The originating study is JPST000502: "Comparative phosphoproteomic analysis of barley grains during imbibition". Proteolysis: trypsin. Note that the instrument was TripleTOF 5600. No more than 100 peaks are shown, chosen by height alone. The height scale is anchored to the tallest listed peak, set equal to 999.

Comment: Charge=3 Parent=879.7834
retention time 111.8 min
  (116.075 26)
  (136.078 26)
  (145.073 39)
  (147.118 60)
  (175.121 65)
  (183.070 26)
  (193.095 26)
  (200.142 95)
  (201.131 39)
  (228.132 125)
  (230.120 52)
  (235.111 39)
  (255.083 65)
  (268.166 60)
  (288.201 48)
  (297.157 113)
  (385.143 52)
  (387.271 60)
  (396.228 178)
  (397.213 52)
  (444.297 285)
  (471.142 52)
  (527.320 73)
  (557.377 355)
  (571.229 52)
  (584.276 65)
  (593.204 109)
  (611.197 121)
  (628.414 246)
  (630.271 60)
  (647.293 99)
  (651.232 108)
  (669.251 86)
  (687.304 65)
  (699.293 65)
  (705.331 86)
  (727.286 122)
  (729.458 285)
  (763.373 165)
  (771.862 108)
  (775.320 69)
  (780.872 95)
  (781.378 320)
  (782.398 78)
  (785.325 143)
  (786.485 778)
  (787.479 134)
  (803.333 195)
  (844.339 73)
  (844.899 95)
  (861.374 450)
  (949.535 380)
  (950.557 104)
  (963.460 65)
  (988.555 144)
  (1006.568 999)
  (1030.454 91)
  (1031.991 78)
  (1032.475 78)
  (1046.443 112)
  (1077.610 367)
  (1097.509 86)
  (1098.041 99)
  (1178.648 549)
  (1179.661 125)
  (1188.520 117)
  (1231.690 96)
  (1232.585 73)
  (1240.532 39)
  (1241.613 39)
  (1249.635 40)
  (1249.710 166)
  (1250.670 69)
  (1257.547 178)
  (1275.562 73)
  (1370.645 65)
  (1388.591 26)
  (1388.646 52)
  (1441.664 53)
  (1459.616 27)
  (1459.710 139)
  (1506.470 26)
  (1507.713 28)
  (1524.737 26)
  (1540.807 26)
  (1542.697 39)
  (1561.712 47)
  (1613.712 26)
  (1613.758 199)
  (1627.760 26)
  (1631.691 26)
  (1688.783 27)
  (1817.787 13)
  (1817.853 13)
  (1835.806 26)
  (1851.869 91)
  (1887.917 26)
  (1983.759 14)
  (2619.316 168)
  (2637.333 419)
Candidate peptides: {"NISVLTHC[Trioxidation]NTGSLATAGYGTALGVIR": "85%"}
Formula: C111H185N33O39S; Calculated mass: 2636.3228 Da; Mass error: +2.1 ppm
Annotation:
  1006.568 y(10)
  786.485 y(8)
  1178.648 y(12)
  2637.333 precursor
  949.535 y(9)
  1077.610 y(11)
  557.377 y(5)
  444.297 y(4)
  729.458 y(7)
  628.414 y(6)
  1613.758 b(16)-H2O
  396.228 b(4)-H2O
  1257.547 b(12)-H2O
  1249.710 y(13)
  988.555 y(10)-H2O
  1459.710 b(14)
  228.132 b(2)
  1179.661 y(12) M+1
  1188.520 b(11)
  297.157 b(3)-H2O
  771.862 b(15)-H2O++
  1231.690 y(13)-H2O
  200.142 a(2)
  780.872 b(15)++
  844.899 b(17)++
  1030.454 b(9)
  1851.869 b(18)
  1097.509 b(22)++
  1031.991 b(21)-H2O++
  1032.475 b(21)-NH3++
  1275.562 b(12)
  527.320 b(5)
  175.121 y(1)
  1370.645 b(13)-H2O
  387.271 y(3)
  1441.664 b(14)-H2O
  397.213 b(4)-NH3
  1388.646 b(13)
  288.201 y(2)
  1542.697 b(15)-H2O
  1688.783 b(17)
  136.078 immonium Y